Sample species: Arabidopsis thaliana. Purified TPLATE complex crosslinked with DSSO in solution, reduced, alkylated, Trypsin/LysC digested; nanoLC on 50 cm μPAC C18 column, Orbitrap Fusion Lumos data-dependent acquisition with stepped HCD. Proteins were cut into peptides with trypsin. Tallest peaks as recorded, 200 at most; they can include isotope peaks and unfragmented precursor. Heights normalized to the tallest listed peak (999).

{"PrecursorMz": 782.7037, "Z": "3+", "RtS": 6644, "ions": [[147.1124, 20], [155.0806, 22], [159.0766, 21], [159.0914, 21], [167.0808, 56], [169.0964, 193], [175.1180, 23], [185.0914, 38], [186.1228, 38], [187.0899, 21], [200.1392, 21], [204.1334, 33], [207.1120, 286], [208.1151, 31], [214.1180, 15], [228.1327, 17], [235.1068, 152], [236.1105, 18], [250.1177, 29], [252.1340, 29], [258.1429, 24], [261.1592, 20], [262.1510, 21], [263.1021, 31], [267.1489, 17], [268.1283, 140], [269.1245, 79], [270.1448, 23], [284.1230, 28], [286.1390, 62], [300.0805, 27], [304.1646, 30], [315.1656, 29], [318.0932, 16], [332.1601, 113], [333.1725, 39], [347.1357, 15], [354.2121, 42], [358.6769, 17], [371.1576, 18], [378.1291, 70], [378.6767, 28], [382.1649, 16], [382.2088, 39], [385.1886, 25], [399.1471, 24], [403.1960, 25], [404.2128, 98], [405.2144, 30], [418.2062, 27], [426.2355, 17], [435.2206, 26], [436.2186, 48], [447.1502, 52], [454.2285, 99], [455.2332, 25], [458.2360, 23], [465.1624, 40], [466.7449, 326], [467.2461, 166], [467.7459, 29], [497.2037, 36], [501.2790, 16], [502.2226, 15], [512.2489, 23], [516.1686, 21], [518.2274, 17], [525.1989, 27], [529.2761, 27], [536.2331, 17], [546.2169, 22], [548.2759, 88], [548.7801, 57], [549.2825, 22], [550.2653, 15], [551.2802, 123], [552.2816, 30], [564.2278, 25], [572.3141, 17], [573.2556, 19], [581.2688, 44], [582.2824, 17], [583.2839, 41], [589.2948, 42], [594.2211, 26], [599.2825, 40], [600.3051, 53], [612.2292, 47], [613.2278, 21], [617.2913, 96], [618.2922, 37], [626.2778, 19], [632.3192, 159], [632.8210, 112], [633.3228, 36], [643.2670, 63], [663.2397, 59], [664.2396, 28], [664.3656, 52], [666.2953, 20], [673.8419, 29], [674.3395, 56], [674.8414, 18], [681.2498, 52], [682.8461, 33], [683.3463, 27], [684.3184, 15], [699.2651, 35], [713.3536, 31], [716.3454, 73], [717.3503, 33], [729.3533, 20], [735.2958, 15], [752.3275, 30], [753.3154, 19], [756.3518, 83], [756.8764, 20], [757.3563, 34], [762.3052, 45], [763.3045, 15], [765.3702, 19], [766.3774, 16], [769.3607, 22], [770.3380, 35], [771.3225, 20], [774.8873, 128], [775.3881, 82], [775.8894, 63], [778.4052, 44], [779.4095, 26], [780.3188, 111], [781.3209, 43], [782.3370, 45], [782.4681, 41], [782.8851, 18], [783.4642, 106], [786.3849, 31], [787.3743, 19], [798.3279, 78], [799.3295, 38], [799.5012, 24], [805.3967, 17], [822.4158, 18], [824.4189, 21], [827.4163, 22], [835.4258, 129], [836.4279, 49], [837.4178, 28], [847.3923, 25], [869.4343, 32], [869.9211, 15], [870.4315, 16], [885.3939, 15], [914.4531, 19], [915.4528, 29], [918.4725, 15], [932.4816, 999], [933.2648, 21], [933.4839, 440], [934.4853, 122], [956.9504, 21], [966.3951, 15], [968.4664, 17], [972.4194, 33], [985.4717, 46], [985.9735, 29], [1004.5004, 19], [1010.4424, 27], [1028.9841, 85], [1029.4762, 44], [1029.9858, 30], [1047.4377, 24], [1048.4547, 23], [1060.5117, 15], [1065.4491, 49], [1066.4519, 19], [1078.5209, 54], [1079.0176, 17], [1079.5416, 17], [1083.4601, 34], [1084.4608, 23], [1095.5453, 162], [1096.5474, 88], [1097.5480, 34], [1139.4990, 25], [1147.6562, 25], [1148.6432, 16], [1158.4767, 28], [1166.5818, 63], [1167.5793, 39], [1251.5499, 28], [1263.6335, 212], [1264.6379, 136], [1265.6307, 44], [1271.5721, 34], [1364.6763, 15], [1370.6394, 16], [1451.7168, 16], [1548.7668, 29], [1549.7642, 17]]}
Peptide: SFFDDSVPSTPAYPGNLFAEK[Carbamidomethyl]
Reliability: 40%
Next best: SFFDDSVPSTPAYPGNLFAE[Carbamidomethyl]K (30%)
These differ only in where the modification sits.
Neutral mass: 2345.089 Da
Assignments for the first candidate: 155.08: internal PG, 167.08: internal PS-18, 169.10: internal PA, 185.09: internal PS, 186.12: y1-18, 200.14: internal NL-28, 204.13: y1, 207.11: a2, 208.12: a2 iso1, 228.13: internal NL, 235.11: b2, 236.11: b2 iso1, 252.13: internal TPA-18, 261.16: internal LF, 263.10: internal FD, 268.13: internal PST-18, 269.12: internal PGN, 270.14: internal TPA, 286.14: internal PST, 300.08: internal DDS-18, 315.17: y2-18, 318.09: internal DDS, 332.16: internal PAY, 333.17: y2, 378.13: internal FDD, 382.21: internal PGNL, 404.21: y3, 405.21: y3 iso1, 454.23: internal PSTPA, 455.23: internal PSTPA iso1, 458.24: y8-17(2+), 465.16: internal FDDS, 466.74: y8(2+), 467.25: y8(2+) iso1, 467.75: y8(2+) iso2, 497.20: b4, 525.20: internal FFDD, 529.28: internal PGNLF, 548.28: y9(2+), 548.78: y9(2+) iso1, 549.28: y9(2+) iso2, 551.28: y4, 552.28: y4 iso1, 594.22: b5-18, 612.23: b5, 613.23: b5 iso1, 617.29: internal PSTPAY, 618.29: internal PSTPAY iso1, 632.32: y11(2+), 632.82: y11(2+) iso1, 633.32: y11(2+) iso2, 664.37: y5, 673.84: y12-18(2+), 681.25: b6-18, 682.85: y12(2+), 683.35: y12(2+) iso1, 699.27: b6, 770.34: a7, 774.89: y14(2+), 775.39: y14(2+) iso1, 775.89: y14(2+) iso2, 778.41: y6, 779.41: y6 iso1, 780.32: b7-18, 781.32: b7-18 iso1, 798.33: b7, 799.33: b7 iso1, 824.42: y15(2+), 835.43: y7, 836.43: y7 iso1, 915.45: y8-17, 932.48: y8, 933.48: y8 iso1, 934.49: y8 iso2, 1065.45: b10-18, 1066.45: b10-18 iso1, 1078.52: y9-17, 1083.46: b10, 1084.46: b10 iso1, 1095.55: y9, 1096.55: y9 iso1, 1097.55: y9 iso2, 1166.58: y10, 1167.58: y10 iso1, 1251.55: b12, 1263.63: y11, 1264.64: y11 iso1, 1265.63: y11 iso2, 1364.68: y12, 1451.72: y13, 1548.77: y14, 1549.76: y14 iso1